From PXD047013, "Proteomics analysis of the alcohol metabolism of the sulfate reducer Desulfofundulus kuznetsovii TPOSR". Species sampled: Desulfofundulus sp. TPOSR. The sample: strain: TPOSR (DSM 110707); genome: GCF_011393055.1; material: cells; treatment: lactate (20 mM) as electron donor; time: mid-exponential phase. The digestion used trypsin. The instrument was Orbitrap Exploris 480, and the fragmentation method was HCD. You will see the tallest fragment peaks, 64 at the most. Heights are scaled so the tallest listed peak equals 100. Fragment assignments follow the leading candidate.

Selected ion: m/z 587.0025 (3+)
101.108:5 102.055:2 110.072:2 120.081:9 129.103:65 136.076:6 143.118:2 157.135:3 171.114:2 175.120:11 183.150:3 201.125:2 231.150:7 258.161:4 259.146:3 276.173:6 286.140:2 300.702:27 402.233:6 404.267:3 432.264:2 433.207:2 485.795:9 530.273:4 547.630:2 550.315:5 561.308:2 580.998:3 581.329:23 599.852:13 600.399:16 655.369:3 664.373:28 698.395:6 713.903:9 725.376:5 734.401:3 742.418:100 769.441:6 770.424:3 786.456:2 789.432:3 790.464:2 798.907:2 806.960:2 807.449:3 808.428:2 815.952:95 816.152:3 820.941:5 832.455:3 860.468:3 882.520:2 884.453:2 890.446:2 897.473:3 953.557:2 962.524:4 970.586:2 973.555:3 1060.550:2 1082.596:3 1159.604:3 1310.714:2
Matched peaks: 175.120 (y1 +R), 600.399 (y5), 300.702 (y5^2+), 786.456 (y7 +AD), 970.586 (y9 +AL), 485.795 (y9^2+), 550.315 (y10^2+ +E), 599.852 (y11^2+ +V), 664.373 (y12^2+ +E), 713.903 (y13^2+ +V), 742.418 (y14^2+ +G), 815.952 (y15^2+ +F), 276.173 (b2 +KF), 432.264 (b4 +GV), 561.308 (b5 +E), 789.432 (b7 +VE), 860.468 (b8 +A), 973.555 (b9 +L), 1159.604 (b11 +AD), 698.395 (y6-17), 769.441 (y7-17), 882.520 (y8-17), 953.557 (y9-17), 1082.596 (y10-17), 1310.714 (y12-17), 655.369 (y12-18^2+), 806.960 (y15-18^2+), 807.449 (y15-17^2+), 258.161 (b2-18), 259.146 (b2-17), 734.401 (b14-18^2+), 101.108 (a1), 404.267 (a4), 832.455 (a8), 580.998 (p-18^3+), 581.329 (p-17^3+), 143.118 (internal-GL-28), 171.114 (internal-GL), 286.140 (internal-GVE), 102.055 (Imm-E), 120.081 (Imm-F)
Assignment: KFGVEVEALADGLRVR
Confidence: 99%
Next best: none in contention
Molecular formula: C78H131N23O23 | Error: +3.9 ppm | Matched intensity: 76% | Source protein: 3-phosphoshikimate 1-carboxyvinyltransferase (aroA, A0A1M6HH97) | Protein positions: 357-372 | Neutral mass: 1757.986 Da | Order not shown by the fragments: A10-D11, G12-V15